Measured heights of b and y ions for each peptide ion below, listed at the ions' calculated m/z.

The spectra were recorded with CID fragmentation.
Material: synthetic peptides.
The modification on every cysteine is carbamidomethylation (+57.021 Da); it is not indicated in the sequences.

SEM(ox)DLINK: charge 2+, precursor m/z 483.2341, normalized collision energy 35
147.11 60 y1
217.08 320 b2
244.17 90 y4(2+)
261.16 360 y2
364.12 70 b3
374.24 300 y3
375.20 270 y6(2+)
439.72 250 y7(2+)
487.32 30 y4
592.23 180 b5
602.35 340 y5
705.31 220 b6
749.39 999 y6
819.36 180 b7
878.43 40 y7

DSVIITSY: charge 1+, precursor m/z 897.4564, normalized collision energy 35
269.11 39 y2
302.13 157 b3
370.16 78 y3
415.22 568 b4
483.24 294 y4
528.30 960 b5
596.33 196 y5
629.35 725 b6
695.40 39 y6
716.38 999 b7

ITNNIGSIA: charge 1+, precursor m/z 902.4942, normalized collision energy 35
443.22 152 b4
460.28 43 y5
556.31 413 b5
574.32 43 y6
613.33 109 b6
688.36 65 y7
700.36 195 b7
813.45 999 b8

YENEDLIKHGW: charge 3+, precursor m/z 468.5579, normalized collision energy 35
205.10 20 y1
262.12 40 y2
293.11 170 b2
320.68 30 y5(2+)
377.22 180 y6(2+)
399.18 30 y3
407.16 10 b3
434.74 60 y7(2+)
499.26 30 y8(2+)
527.27 90 y4
536.20 10 b4
556.28 999 y9(2+)
571.78 20 b9(2+)
600.29 30 b10(2+)
620.80 350 y10(2+)
640.36 60 y5
651.23 60 b5
753.44 10 y6
764.31 20 b6
868.47 20 y7